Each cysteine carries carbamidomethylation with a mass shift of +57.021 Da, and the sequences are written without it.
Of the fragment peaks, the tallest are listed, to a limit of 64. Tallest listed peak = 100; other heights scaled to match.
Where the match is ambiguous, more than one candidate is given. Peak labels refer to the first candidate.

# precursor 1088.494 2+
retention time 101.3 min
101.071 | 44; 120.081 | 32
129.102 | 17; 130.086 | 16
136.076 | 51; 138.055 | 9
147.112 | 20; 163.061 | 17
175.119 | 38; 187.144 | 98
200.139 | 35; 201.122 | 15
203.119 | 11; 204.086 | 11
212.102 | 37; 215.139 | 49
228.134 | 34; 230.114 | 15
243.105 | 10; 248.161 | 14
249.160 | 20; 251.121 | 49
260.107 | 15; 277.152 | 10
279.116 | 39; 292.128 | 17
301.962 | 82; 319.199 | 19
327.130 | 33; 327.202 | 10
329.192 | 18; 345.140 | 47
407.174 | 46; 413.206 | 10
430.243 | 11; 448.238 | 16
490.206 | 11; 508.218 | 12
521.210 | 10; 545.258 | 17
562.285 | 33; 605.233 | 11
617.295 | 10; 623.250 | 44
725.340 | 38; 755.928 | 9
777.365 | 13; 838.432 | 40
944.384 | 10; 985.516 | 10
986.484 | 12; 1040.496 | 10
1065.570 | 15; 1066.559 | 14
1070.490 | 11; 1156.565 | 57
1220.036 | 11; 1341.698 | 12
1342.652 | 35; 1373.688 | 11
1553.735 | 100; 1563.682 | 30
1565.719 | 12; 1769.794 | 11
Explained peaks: 147.11 y1+, 248.16 y2+, 319.20 y3+, 448.24 y4+, 562.29 y5+, 725.34 y6+, 838.43 y7+, 985.52 y8+, 1156.57 y10+, 1342.65 y11+, 1553.74 y13+, 777.37 y13++, 1769.79 y15+, 279.12 b2+, 407.17 b3+, 508.22 b4+, 623.25 b5+, 129.10 y1-H2O+, 130.09 y1-NH3+, 545.26 y5-NH3+, 490.21 b4-H2O+, 605.23 b5-H2O+, 251.12 a2+, 212.10 internal PN, 230.11 internal QT, 249.16 internal LY-CO, 260.11 internal MQ, 277.15 internal LY, 327.13 internal DPN, 345.14 internal QTD, 101.07 Q immonium, 120.08 F immonium, 136.08 Y immonium
Putative peptide: FMQTDPNWGNFLYNEATK
Match probability: 99%
Lower-ranked matches: none in contention
Modified residues: none
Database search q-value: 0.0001
Precursor neutral mass: 2174.973 Da
Residues the ladder does not order: F1-M2, P6-N7, G9-N10

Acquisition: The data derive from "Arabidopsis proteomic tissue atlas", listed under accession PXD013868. The sample was prepared from Arabidopsis thaliana. Experimental condition: strain: Columbia-0; genotype: wild type. Protein digestion was performed with trypsin. Instrument = Q Exactive HF; fragmentation = HCD.